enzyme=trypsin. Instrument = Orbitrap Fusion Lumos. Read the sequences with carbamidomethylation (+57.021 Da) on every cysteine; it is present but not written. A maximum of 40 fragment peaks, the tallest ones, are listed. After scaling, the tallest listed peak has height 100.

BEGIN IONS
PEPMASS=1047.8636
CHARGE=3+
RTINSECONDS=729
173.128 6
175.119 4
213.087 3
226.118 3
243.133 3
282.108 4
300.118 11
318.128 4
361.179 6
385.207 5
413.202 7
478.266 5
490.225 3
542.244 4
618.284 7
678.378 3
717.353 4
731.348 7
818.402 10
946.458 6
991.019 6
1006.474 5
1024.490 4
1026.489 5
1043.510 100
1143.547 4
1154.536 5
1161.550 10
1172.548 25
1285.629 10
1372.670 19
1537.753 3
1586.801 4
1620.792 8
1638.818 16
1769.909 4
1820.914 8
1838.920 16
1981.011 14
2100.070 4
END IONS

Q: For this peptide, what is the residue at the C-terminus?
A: Arginine (R).

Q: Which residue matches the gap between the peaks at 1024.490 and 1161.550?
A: Observed difference: 137.060. Matching residue: histidine (H). Residue mass: 137.059.

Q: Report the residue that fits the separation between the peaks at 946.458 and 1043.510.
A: They sit 97.052 apart, and that matches proline (P) (residue mass 97.053).

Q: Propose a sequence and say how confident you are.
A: ETSIELDVHHPPTVTLSIEPQTVQEGER
Match confidence: 0.99
Not ruled out: none found

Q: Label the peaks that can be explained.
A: 175.119 y1 | 213.087 b2-H2O | 226.118 internal-PQ | 243.133 internal-IE | 300.118 b3-H2O | 318.128 b3 | 361.179 y3 | 413.202 b4-H2O | 490.225 y4 | 542.244 b5-H2O | 618.284 y5 | 717.353 y6 | 818.402 y7 | 946.458 y8 | 991.019 y18++ | 1006.474 b9-H2O | 1024.490 b9 | 1026.489 y9-NH3 | 1043.510 y9 | 1143.547 b10-H2O | 1154.536 y10-H2O | 1161.550 b10 | 1172.548 y10 | 1285.629 y11 | 1372.670 y12 | 1537.753 b14-H2O | 1586.801 y14 | 1638.818 b15-H2O | 1769.909 b16 | 1838.920 b17-H2O | 1981.011 y18 | 2100.070 y19-H2O

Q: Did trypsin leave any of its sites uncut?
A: None were missed.

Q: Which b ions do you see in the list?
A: b3, b9, b10 and b16.

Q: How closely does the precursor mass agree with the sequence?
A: Computed m/z 1047.8615, giving +2.0 ppm error.